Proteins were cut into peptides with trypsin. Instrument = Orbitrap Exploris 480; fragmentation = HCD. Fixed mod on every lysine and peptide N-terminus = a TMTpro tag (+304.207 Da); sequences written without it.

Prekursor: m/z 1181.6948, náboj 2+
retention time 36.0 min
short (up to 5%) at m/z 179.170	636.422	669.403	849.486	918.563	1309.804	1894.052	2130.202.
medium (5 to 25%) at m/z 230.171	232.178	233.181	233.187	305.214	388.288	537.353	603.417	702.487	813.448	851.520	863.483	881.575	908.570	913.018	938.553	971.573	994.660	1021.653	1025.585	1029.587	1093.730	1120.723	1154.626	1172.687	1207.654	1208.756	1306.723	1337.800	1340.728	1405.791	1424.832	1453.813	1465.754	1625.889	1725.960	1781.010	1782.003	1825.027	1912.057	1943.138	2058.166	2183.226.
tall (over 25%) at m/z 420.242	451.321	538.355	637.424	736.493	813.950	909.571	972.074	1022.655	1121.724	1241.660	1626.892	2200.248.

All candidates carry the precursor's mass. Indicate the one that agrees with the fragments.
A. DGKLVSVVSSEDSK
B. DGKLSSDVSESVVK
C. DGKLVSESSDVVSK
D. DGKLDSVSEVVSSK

Best fit: C
Matched ions (b and y): 16 for A, 12 for B, 28 for C and 12 for D.

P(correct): 0.99
Identified fragments: {"305.214": "whole tag", "420.242": "b1", "451.321": "y1", "538.355": "y2", "603.417": "int(GKL)", "637.424": "y3", "669.403": "b7 2+", "702.487": "int(GKLV)", "736.493": "y4", "813.950": "b10 2+", "851.520": "y5", "863.483": "b11 2+", "881.575": "a3", "909.571": "b3", "913.018": "b12 2+", "938.553": "y6", "972.074": "y13 2+", "994.660": "a4", "1022.655": "b4", "1025.585": "y7", "1093.730": "a5", "1121.724": "b5", "1154.626": "y8", "1172.687": "precursor-H2O 2+", "1208.756": "b6", "1241.660": "y9", "1309.804": "a7", "1337.800": "b7", "1340.728": "y10", "1424.832": "b8", "1453.813": "y11", "1626.892": "b10", "1725.960": "b11", "1825.027": "b12", "1894.052": "b13-H2O", "1912.057": "b13", "1943.138": "y13"}